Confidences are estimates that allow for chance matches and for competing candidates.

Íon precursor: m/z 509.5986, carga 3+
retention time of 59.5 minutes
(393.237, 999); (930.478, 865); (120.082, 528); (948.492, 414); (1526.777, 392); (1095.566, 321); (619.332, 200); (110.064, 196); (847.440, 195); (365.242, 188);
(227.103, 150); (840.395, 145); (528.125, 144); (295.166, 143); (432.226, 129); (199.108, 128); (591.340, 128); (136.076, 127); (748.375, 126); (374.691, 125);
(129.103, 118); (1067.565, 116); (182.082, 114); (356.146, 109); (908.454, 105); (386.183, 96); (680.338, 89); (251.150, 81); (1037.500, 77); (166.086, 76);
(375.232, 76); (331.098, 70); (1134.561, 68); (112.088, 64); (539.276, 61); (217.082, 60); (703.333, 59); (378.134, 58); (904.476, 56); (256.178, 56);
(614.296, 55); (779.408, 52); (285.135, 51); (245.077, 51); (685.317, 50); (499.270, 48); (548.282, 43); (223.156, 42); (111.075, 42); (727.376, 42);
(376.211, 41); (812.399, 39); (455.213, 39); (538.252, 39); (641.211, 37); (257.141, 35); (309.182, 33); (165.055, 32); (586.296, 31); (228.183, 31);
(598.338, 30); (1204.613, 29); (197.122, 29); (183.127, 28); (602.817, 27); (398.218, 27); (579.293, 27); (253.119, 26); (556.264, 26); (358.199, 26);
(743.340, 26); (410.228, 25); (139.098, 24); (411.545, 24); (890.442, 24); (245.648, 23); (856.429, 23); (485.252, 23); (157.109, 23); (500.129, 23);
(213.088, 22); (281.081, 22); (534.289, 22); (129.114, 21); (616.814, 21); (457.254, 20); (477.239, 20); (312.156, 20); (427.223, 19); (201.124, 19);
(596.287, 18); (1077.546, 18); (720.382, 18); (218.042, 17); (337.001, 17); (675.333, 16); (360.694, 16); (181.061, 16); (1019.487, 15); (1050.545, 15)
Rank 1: RVHPEEVTFHLY [near certain]
Chemical formula: C71H103N19O19; Explained intensity: 76%; Cleavages seen: 10 of 11; Protein: NACHT, LRR and PYD domains-containing protein 1 (NLRP1, Q9C000); Location: 1240-1251; Species: Homo sapiens; Precursor neutral mass: 1525.774 Da
Assigned peaks:
mz,ion
112.088,immonium R-NH3
120.082,immonium F
129.114,a1
136.076,immonium Y
182.082,y1
197.122,b3++
199.108,PE-CO internal
201.124,VT internal
223.156,HL-CO internal
227.103,PE internal
228.183,a2
245.648,b4++
251.150,HL internal
256.178,b2
257.141,FH-CO internal
285.135,FH internal
295.166,y2
356.146,PEE internal
365.242,a3
374.691,b6++
376.211,b3-NH3
386.183,TFH internal
393.237,b3
398.218,FHL internal
432.226,y3
455.213,PEEV internal
485.252,VTFH internal
499.270,TFHL internal
539.276,b9-H2O++
548.282,b9++
556.264,PEEVT internal
579.293,y4
591.340,a5
616.814,b10++
619.332,b5
680.338,y5
703.333,PEEVTF internal
720.382,a6
748.375,b6
779.408,y6
847.440,b7
890.442,y7-H2O
908.454,y7
930.478,b8-H2O
948.492,b8
1019.487,y8-H2O
1037.500,y8
1067.565,a9
1077.546,b9-H2O
1095.566,b9
1526.777,precursor

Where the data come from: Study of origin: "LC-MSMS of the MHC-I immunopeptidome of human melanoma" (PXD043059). Sample origin: Homo sapiens. The sample: extract: MHC class I immunoprecipitated peptides. These peptides were analyzed without prior protease digestion. Analysis was carried out on orbitrap.